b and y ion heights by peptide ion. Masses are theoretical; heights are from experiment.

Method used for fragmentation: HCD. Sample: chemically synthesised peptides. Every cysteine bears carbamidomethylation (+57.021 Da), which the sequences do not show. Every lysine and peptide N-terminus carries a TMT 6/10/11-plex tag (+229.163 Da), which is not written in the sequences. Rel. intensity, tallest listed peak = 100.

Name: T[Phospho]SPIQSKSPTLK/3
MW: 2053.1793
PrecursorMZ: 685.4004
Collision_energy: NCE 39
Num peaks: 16
376.276 100 y1
411.184 33 b1
489.360 24 y2
498.216 11 b2
566.379 13 y6²⁺
590.407 14 y3
609.895 31 y7²⁺
640.854 3 b7²⁺
673.924 30 y8²⁺
684.370 4 b8²⁺
687.460 85 y4
730.466 7 y9²⁺
774.492 48 y5
778.992 49 y10²⁺
822.508 31 y11²⁺
1218.782 6 y7

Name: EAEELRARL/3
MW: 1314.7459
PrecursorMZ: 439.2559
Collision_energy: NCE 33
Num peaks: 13
132.102 4 y1
258.174 48 y4²⁺
288.203 3 y2
314.716 100 y5²⁺
359.213 8 b1
359.240 8 y3
379.238 21 y6²⁺
430.250 27 b2
443.759 2 y7²⁺
479.277 15 y8²⁺
559.292 38 b3
688.335 47 b4
801.419 1 b5

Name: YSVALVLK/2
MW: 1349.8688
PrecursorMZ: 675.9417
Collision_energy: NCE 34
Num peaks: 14
376.276 98 y1
393.234 67 b1
480.266 58 b2
489.360 100 y2
579.334 61 b3
588.428 64 y3
650.371 87 b4
701.512 57 y4
763.455 98 b5
772.549 75 y5
862.524 89 b6
871.618 29 y6
958.650 71 y7
975.608 47 b7

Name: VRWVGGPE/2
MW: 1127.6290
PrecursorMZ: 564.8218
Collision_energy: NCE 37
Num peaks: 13
245.113 100 y2
302.135 22 y3
329.239 10 b1
359.156 10 y4
385.747 7 b4²⁺
414.258 11 b5²⁺
442.769 22 b6²⁺
485.340 5 b2
491.295 17 b7²⁺
671.419 5 b3
770.487 6 b4
827.509 11 b5
884.530 22 b6

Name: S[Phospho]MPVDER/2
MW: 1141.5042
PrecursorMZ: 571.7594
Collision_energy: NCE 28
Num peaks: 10
175.119 13 y1
304.162 100 y2
397.169 9 b1
419.188 1 y3
528.209 3 b2
615.310 7 y5
724.330 3 b4
746.350 5 y6
839.357 37 b5
968.400 3 b6

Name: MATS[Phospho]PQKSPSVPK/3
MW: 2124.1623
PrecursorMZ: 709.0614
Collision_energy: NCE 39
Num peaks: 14
237.168 1 y2²⁺
361.211 22 b1
376.276 17 y1
432.248 18 b2
473.328 100 y2
533.295 9 b3
572.397 7 y3
600.889 10 y7²⁺
641.835 5 b7²⁺
659.429 3 y4
664.919 2 y8²⁺
713.445 63 y9²⁺
756.482 27 y5
843.514 12 y6

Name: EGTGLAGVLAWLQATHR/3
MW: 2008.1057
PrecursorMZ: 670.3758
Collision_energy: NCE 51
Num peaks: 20
175.119 47 y1
312.178 12 y2
359.213 23 b1
413.226 8 y3
416.234 12 b2
484.263 13 y4
517.282 22 b3
574.303 100 b4
612.321 16 y5
687.387 72 b5
725.405 16 y6
758.425 41 b6
797.447 3 y15²⁺
815.446 87 b7
911.485 8 y7
914.514 15 b8
982.522 5 y8
1027.599 3 b9
1095.606 2 y9
1098.636 1 b10

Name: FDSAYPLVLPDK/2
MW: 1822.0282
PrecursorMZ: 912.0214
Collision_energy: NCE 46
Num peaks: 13
376.276 75 y1
377.239 22 b1
491.303 7 y2
492.266 100 b2
579.298 77 b3
587.358 1 y8²⁺
588.355 41 y3
650.335 63 b4
701.440 8 y4
800.508 1 y5
813.398 34 b5
910.451 6 b6
1023.535 5 b7

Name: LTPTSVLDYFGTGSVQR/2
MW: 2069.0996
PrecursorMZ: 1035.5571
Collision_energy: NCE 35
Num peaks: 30
175.119 22 y1
303.178 5 y2
343.254 90 b1
402.246 3 y3
444.302 87 b2
489.278 3 y4
541.355 1 b3
546.299 6 y5
642.402 8 b4
647.347 4 y6
704.369 11 y7
729.434 16 b5
828.503 15 b6
851.437 11 y8
941.587 9 b7
1014.500 100 y9
1056.614 42 b8
1129.527 16 y10
1219.677 10 b9
1242.611 18 y11
1341.680 8 y12
1366.746 5 b10
1423.767 2 b11
1428.712 10 y13
1524.815 1 b12
1529.759 5 y14
1626.812 56 y15
1668.868 1 b14
1727.860 17 y16
1895.995 5 b16

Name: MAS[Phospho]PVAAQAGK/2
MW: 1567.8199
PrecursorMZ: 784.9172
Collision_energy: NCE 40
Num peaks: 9
361.211 80 b1
376.276 100 y1
432.248 46 b2
433.297 52 y2
504.334 43 y3
632.393 31 y4
703.430 33 y5
774.467 35 y6
970.588 35 y8

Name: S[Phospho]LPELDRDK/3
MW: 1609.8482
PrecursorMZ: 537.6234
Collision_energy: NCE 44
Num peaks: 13
324.206 78 y3²⁺
376.276 100 y1
381.719 7 y4²⁺
397.169 25 b1
438.261 46 y5²⁺
491.303 53 y2
502.782 5 y6²⁺
510.253 7 b2
551.309 50 y7²⁺
607.851 13 y8²⁺
647.404 5 y3
736.348 10 b4
1101.610 8 y7